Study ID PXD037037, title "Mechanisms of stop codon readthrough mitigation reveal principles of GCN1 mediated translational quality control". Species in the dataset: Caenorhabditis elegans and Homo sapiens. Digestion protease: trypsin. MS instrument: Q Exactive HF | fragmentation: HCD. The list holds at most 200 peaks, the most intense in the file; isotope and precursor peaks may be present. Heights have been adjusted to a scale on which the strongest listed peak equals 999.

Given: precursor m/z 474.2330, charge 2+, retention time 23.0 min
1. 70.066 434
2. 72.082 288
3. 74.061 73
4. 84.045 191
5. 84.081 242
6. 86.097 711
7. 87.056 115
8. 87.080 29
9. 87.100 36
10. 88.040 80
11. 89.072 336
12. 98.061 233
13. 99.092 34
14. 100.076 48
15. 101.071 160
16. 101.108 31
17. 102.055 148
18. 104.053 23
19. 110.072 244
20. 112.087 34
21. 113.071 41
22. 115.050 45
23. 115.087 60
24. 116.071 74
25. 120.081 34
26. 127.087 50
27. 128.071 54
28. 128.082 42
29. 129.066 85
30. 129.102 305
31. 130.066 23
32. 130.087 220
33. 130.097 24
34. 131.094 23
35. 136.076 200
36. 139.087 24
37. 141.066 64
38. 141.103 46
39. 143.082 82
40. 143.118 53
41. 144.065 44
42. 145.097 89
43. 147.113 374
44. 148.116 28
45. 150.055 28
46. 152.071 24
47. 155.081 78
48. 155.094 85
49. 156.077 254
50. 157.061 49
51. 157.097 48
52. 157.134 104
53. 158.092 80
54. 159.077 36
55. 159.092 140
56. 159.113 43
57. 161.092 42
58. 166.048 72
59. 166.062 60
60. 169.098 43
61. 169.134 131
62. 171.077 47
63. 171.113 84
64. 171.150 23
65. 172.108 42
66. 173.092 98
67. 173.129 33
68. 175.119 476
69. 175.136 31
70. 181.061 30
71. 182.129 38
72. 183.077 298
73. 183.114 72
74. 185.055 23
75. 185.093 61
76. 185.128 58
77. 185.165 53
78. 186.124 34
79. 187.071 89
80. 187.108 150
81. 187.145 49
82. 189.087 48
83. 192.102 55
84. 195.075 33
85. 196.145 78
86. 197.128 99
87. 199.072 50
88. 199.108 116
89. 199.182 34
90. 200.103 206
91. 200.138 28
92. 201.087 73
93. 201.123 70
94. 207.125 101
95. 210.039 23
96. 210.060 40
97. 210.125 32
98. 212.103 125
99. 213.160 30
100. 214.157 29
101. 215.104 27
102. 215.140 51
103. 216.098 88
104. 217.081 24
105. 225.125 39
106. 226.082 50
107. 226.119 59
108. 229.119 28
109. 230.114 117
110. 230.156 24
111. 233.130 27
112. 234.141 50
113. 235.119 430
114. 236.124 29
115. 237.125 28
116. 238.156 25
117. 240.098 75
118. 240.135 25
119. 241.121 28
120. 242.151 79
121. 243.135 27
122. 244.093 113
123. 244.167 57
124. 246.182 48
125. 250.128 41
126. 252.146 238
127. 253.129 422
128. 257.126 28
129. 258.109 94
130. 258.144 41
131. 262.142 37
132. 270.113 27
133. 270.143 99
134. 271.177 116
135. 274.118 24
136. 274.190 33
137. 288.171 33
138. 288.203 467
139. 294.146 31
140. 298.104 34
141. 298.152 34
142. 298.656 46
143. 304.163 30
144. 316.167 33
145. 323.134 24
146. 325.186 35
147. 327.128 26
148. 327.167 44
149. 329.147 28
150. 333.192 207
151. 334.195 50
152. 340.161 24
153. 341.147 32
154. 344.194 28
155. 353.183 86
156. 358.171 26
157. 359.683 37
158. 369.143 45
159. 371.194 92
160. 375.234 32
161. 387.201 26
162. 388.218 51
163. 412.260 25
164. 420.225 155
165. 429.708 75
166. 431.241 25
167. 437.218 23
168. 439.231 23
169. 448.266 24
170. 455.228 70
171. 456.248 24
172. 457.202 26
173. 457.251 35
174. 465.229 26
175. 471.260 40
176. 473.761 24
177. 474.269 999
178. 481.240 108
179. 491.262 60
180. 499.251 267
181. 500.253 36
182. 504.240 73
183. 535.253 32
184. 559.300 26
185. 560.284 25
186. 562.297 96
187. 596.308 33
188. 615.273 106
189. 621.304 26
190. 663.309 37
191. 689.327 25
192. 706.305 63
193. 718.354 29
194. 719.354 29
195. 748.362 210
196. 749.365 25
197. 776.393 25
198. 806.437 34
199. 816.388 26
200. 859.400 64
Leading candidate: AQGEAASWK - high
Modified residues: none
Explained intensity: 21%
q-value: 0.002
Observed mass: 946.451 Da
Order not fixed by the main ion series: A1-Q2
Ion assignments: 84.05 immonium E-H2O | 84.08 immonium K-NH3 | 101.07 immonium Q | 101.11 immonium K | 102.06 immonium E | 129.10 y_1-H2O | 130.09 y_1-NH3 | 147.11 y_1 | 148.12 y_1 isotope | 159.09 immonium W | 172.11 a_2 | 183.08 b_2-NH3 | 200.10 b_2 | 240.10 b_3-NH3 | 257.13 b_3 | 316.17 y_2-NH3 | 333.19 y_2 | 334.20 y_2 isotope | 369.14 b_4-NH3 | 420.23 y_3 | 429.71 y_8-H2O 2+ | 457.20 b_5 | 465.23 parent-H2O 2+ | 491.26 y_4 | 562.30 y_5 | 615.27 b_7 | 748.36 y_7 | 749.37 y_7 isotope | 859.40 y_8-NH3